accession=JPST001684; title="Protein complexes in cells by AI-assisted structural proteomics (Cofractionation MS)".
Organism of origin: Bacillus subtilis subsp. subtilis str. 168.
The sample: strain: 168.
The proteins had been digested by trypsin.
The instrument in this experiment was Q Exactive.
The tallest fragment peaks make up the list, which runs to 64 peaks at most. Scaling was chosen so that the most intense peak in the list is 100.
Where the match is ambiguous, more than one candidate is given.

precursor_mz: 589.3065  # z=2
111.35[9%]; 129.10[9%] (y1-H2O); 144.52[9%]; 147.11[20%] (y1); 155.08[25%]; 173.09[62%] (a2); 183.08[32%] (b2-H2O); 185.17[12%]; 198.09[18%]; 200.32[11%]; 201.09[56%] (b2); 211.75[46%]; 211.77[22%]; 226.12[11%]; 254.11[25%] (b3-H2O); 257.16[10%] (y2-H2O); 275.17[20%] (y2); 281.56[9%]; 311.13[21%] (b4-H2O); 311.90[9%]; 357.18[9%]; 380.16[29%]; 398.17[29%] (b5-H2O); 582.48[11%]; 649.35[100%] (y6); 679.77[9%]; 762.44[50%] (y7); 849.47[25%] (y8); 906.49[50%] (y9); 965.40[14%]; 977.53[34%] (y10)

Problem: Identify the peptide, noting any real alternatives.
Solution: EAAGSISSSLQK
Assignment confidence: secure

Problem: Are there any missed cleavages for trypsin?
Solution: No, none.

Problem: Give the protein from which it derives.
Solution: Threonine--tRNA ligase 2 (thrZ, P18256), residues 25 to 36.

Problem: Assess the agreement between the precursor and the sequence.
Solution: The calculated m/z is 589.3066, so the error is -0.2 ppm.